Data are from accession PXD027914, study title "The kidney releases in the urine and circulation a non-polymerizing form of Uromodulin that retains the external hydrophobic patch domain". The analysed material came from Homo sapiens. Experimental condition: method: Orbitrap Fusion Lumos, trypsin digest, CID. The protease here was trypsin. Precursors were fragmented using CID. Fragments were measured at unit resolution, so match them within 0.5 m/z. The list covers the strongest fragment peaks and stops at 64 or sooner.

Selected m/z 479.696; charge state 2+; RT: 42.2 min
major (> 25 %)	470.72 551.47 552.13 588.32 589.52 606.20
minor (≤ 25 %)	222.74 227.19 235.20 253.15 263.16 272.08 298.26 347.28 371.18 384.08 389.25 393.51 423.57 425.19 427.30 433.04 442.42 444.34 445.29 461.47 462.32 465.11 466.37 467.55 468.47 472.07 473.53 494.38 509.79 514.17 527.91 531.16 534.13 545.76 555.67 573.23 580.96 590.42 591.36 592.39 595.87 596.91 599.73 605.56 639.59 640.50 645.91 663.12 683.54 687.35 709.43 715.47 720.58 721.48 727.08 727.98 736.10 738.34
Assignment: [Gln->pyro-Glu]-QC[Carbamidomethyl]VYM[Oxidation]MK
Posterior probability: 50%
Other possibilities: [Gln->pyro-Glu]-QC[Carbamidomethyl]VYMM[Oxidation]K, 35%
Protein match: Cubilin (CUBN, O60494); Residues: 733-739
Assignments, assuming the first: 272.08: b2; 371.18: b3; 425.19: y3; 470.72: precursor-18(2+); 534.13: b4; 588.32: y4; 687.35: y5